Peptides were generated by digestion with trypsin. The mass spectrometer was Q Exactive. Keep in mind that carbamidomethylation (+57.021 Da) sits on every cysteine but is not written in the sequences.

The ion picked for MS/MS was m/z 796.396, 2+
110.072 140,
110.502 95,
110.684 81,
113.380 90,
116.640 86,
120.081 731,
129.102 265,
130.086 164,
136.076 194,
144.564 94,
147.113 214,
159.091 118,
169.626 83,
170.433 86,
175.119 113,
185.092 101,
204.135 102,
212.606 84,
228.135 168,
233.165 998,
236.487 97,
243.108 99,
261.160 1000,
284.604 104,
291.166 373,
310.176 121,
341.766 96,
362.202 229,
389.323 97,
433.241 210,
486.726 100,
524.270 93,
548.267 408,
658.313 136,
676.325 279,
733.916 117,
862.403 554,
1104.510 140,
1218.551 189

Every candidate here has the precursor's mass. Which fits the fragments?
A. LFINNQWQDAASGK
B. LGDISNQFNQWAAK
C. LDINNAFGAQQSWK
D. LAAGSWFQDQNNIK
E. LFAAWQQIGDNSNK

A, namely LFINNQWQDAASGK. Matched fragment ions of the b and y series: 11 for A, 1 for B, 1 for C, 3 for D and 2 for E.

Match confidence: high
Ion assignments:
147.11	y1
204.14	y2
291.17	y3
362.20	y4
433.24	y5
548.27	y6
676.33	y7
862.40	y8
1104.51	y10
1218.55	y11
261.16	b2
129.10	y1-H2O
130.09	y1-NH3
658.31	y7-H2O
486.73	y9-H2O²⁺
233.17	a2
228.14	int IN
243.11	int NQ
120.08	immonium F
159.09	immonium W